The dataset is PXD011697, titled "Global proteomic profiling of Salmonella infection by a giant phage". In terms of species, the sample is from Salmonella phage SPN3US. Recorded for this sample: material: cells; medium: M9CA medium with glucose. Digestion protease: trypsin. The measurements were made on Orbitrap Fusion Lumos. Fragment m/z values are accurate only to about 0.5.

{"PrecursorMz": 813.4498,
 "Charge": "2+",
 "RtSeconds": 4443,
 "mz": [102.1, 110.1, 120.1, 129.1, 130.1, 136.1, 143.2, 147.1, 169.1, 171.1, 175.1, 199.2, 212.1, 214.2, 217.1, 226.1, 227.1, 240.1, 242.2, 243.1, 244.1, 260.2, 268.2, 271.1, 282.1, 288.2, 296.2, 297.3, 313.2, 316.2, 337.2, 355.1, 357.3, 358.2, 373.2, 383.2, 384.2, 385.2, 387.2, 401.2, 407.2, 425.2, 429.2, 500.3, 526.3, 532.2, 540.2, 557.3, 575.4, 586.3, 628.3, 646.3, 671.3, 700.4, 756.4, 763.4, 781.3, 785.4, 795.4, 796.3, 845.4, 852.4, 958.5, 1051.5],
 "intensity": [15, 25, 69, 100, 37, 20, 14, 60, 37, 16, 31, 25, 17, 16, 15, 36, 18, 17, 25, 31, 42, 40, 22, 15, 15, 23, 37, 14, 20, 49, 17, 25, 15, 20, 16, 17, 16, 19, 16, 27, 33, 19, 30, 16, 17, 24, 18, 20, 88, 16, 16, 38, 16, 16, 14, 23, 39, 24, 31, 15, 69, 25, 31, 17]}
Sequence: (pyro)-QALEDKIAQAPAFLK
Estimated confidence: secure
Runners-up: n/a
Monoisotopic mass: 1624.8825 Da | Mass error: +1.6 ppm | Share of listed intensity explained: 47% | Bonds covered: 11 of 14 | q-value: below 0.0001 | Observed mass: 1624.885 Da
Peak assignments: [(120.1, "immonium F"), (129.1, "y1-H2O"), (147.1, "y1"), (242.2, "y2-H2O"), (243.1, "y2-NH3"), (260.2, "y2"), (268.2, "a3"), (296.2, "b3"), (407.2, "y3"), (425.2, "b4"), (540.2, "b5"), (557.3, "y5-H2O"), (575.4, "y5"), (628.3, "y6-H2O"), (646.3, "y6"), (763.4, "b7-H2O"), (781.3, "b7"), (845.4, "y8"), (852.4, "b8"), (958.5, "y9"), (1051.5, "b10")]